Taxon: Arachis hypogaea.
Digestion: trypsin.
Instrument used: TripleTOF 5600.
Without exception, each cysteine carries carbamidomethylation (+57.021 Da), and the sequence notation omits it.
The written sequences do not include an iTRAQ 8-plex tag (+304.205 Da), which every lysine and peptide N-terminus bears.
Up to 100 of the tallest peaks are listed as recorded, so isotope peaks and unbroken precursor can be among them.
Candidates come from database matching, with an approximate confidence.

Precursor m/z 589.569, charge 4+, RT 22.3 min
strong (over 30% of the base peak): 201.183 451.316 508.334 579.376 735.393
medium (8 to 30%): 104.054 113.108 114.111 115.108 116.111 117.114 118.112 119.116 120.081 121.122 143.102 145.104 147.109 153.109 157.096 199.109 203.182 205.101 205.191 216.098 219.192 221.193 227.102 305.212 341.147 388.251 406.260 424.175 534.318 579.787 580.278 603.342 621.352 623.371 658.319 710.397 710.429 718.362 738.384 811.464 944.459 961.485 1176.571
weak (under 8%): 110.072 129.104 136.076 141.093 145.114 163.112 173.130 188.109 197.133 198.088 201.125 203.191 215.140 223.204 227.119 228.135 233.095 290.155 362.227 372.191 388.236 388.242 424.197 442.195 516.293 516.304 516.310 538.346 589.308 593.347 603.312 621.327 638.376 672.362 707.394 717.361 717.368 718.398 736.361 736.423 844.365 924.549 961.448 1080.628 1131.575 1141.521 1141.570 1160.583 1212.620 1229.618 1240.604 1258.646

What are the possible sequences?
TQSNPENTVGVLTMAGK
Posterior probability: 0.99

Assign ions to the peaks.
| m/z | ion |
|---|---|
| 451.32 | y1 |
| 508.33 | y2 |
| 579.38 | y3 |
| 710.43 | y4 |
| 811.46 | y5 |
| 924.55 | y6 |
| 1080.63 | y8 |
| 406.26 | b1 |
| 534.32 | b2 |
| 621.35 | b3 |
| 735.39 | b4 |
| 961.49 | b6 |
| 1176.57 | b8 |
| 516.31 | b2-H2O |
| 603.34 | b3-H2O |
| 718.36 | b4-NH3 |
| 944.46 | b6-NH3 |
| 593.35 | a3 |
| 707.39 | a4 |
| 129.10 | VG-CO internal |
| 157.10 | VG internal |
| 173.13 | TV-CO internal |
| 198.09 | QS-H2O internal |
| 199.11 | PE-CO internal |
| 201.13 | TV internal |
| 205.10 | TM-CO internal |
| 215.14 | LT internal |
| 216.10 | QS internal |
| 227.10 | PE internal |
| 233.10 | TM internal |
| 341.15 | NPE internal |
| 442.20 | PENT internal |
| 104.05 | M immonium |
| 305.21 | whole tag |
| 113.11 | reporter ion |
| 114.11 | reporter ion |
| 115.11 | reporter ion |
| 116.11 | reporter ion |
| 117.11 | reporter ion |
| 118.11 | reporter ion |
| 119.12 | reporter ion |
| 121.12 | reporter ion |